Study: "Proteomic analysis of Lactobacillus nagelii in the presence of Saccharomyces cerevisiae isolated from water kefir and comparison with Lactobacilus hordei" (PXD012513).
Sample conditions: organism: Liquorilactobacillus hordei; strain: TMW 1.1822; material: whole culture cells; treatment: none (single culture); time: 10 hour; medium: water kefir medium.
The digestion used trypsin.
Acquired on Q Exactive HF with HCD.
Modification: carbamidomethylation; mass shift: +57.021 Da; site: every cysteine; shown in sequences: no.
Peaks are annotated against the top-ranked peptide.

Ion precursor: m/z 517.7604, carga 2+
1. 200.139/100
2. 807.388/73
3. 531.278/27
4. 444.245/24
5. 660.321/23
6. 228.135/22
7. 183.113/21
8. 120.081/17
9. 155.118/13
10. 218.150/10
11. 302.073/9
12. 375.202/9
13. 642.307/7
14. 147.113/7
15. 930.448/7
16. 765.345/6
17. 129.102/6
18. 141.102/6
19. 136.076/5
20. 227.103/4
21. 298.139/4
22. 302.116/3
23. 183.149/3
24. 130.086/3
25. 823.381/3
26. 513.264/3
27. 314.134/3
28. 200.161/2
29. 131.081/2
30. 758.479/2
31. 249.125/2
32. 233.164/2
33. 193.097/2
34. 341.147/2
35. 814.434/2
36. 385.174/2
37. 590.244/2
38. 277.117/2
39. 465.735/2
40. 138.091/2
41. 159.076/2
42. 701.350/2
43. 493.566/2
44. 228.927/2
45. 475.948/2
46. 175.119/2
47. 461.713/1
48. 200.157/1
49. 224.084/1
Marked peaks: 147.113 is y1, 218.150 is y2, 444.245 is y4, 531.278 is y5, 660.321 is y6, 807.388 is y7, 228.135 is b2, 375.202 is b3, 129.102 is y1-H2O, 130.086 is y1-NH3, 513.264 is y5-H2O, 642.307 is y6-H2O, 200.139 is a2, 227.103 is int PE, 249.125 is int FE-CO, 277.117 is int FE, 298.139 is int PEA, 314.134 is int ESP, 385.174 is int SPEA, 120.081 is immonium F
Rank 1: NLFESPEAK (confidence 0.99)
Molecular formula: C46H71N11O16 | Calculated monoisotopic mass: 1033.5080 Da | Precursor error: -1.7 ppm | Explained intensity: 76% | Bonds covered: 6 of 8 | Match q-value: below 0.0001 | Source protein: SAM-dependent methyltransferase (BSQ49_08265, A0A3Q8CKK2) | Location: 250-258 | Order not fixed by the main ion series: N1-L2, P6-E7